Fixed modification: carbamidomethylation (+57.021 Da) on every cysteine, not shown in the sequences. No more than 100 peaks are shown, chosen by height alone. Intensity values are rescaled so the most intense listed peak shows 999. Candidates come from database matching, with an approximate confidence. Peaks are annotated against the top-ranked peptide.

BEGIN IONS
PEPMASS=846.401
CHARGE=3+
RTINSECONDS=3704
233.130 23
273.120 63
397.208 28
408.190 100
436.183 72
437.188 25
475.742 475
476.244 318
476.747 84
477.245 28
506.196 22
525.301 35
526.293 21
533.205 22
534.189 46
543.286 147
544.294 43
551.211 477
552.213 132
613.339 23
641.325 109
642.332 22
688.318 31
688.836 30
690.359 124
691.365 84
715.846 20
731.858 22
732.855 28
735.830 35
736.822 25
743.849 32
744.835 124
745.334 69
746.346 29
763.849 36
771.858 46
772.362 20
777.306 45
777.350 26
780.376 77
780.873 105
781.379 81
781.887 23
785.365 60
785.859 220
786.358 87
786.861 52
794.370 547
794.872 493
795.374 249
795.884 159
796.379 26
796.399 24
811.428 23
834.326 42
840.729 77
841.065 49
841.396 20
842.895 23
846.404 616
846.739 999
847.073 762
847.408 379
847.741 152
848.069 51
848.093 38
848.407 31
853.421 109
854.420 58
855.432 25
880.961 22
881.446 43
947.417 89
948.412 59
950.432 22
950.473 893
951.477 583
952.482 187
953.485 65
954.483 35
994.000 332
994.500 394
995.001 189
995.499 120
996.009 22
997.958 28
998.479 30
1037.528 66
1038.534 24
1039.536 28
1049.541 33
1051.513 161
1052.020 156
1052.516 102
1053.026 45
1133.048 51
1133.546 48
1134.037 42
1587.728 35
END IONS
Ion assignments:
mz,ion
543.286,y5+
690.359,y6+
853.421,y7+
950.473,y8+
475.742,y8++
1049.541,y9+
731.858,y13++
880.961,y16++
994.000,y18++
1051.513,y19++
1133.048,y20++
273.120,b3+
436.183,b4+
551.211,b5+
777.306,b7+
834.326,b8+
947.417,b9+
744.835,b14++
1587.728,b15+
794.370,b15++
842.895,b16++
997.958,b18++
533.205,b5-H2O+
534.189,b5-NH3+
735.830,b14-H2O++
785.365,b15-H2O++
785.859,b15-NH3++
408.190,a4+
840.729,p-NH3+++
846.404,p+++
397.208,int(PEGI)
525.301,int(PEGIK)
437.188,b4+ isotope
476.244,y8++ isotope
476.747,y8++ 2nd isotope
477.245,y8++ 3rd isotope
544.294,y5+ isotope
552.213,b5+ isotope
691.365,y6+ isotope
745.334,b14++ isotope
786.358,b15-NH3++ isotope
786.861,b15-NH3++ 2nd isotope
794.872,b15++ isotope
795.374,b15++ 2nd isotope
841.065,p-NH3+++ isotope
841.396,p-NH3+++ 2nd isotope
846.739,p+++ isotope
847.073,p+++ 2nd isotope
847.408,p+++ 3rd isotope
854.420,y7+ isotope
948.412,b9+ isotope
951.477,y8+ isotope
952.482,y8+ 2nd isotope
953.485,y8+ 3rd isotope
994.500,y18++ isotope
995.001,y18++ 2nd isotope
995.499,y18++ 3rd isotope
1052.020,y19++ isotope
1052.516,y19++ 2nd isotope
1053.026,y19++ 3rd isotope
1133.546,y20++ isotope
Possible peptides:
  SANYDPEGIKSPNN(deam)VPYFPDGVR (prob. 0.50)
  SANYDPEGIKSPN(deam)NVPYFPDGVR (prob. 0.50)
Protein: Amine oxidase (XAT740_LOCUS25487, A0A814YZE4)
Residues: 73-95
Precursor neutral mass: 2536.181 Da

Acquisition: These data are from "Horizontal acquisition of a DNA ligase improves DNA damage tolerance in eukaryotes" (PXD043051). organism=Adineta vaga. Conditions of this sample: material: whole animal soluble protein extract. Digestion enzyme: trypsin. The instrument used was timsTOF Pro.